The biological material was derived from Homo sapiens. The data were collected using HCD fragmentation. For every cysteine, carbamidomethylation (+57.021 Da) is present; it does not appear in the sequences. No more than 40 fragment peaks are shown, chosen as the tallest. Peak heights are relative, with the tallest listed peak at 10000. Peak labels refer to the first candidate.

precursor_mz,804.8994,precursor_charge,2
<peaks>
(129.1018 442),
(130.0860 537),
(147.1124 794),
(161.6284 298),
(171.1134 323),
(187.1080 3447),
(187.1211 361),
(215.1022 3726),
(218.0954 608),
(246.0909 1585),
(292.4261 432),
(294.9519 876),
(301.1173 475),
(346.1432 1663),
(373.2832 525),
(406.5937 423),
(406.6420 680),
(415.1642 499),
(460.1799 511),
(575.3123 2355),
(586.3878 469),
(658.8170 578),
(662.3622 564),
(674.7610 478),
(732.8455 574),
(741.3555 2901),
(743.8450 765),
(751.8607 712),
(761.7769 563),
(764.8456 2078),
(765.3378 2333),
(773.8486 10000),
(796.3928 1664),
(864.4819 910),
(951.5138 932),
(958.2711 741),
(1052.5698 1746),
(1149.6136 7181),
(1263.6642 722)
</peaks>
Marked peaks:
1149.6136	y10
215.1022	b2
187.1080	a2
575.3123	y10²⁺
1052.5698	y9
796.3928	precursor-NH3²⁺
346.1432	b3
246.0909	MN internal
951.5138	y8
864.4819	y7
147.1124	y1
1263.6642	y11
218.0954	MN-CO internal
130.0860	y1-NH3
373.2832	y3
460.1799	b4
586.3878	y5
129.1018	y1-H2O
Best candidate: DVMNPTSYDNVLIK (firm)
Modifications: none; Elemental formula: C70H113N17O24S; Share of listed intensity explained: 53%; Protein: Rho-related GTP-binding protein RhoF (RHOF, Q9HBH0); Protein's organism: Homo sapiens